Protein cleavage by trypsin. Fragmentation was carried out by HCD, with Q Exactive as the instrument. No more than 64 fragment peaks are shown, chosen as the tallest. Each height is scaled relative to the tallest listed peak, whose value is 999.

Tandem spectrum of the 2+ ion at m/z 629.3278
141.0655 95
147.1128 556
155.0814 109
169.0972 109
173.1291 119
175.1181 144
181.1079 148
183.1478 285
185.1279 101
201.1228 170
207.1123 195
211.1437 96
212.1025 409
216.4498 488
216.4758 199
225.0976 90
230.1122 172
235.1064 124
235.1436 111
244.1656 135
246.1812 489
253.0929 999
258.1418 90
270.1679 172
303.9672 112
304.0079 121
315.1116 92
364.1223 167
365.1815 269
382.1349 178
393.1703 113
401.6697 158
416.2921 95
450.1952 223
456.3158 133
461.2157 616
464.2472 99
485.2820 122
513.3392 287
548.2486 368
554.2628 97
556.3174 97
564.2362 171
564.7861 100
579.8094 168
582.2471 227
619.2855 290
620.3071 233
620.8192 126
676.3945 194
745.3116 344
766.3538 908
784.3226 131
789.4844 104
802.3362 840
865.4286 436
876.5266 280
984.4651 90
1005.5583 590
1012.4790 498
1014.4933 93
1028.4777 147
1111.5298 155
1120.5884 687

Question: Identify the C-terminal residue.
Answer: K, that is, lysine.

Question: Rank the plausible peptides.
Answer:
1. HDESLYGPIVK 99%

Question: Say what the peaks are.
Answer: 253.09: b2 | 802.34: b7 | 1120.59: y10 | 1005.56: y9 | 147.11: y1 | 1012.48: b9 | 246.18: y2 | 745.31: b6 | 513.34: y5 | 183.15: int. PI-28 | 876.53: y8 | 582.25: b5 | 450.20: b8(2+) | 676.39: y6 | 382.13: b3 | 564.24: b5-18 | 201.12: int. SL | 364.12: b3-18 | 401.67: b7(2+) | 1111.53: b10 | 456.32: y4 | 784.32: b7-18 | 620.82: parent-17(2+) | 173.13: int. SL-28 | 155.08: int. GP | 789.48: y7 | 211.14: int. PI | 225.10: a2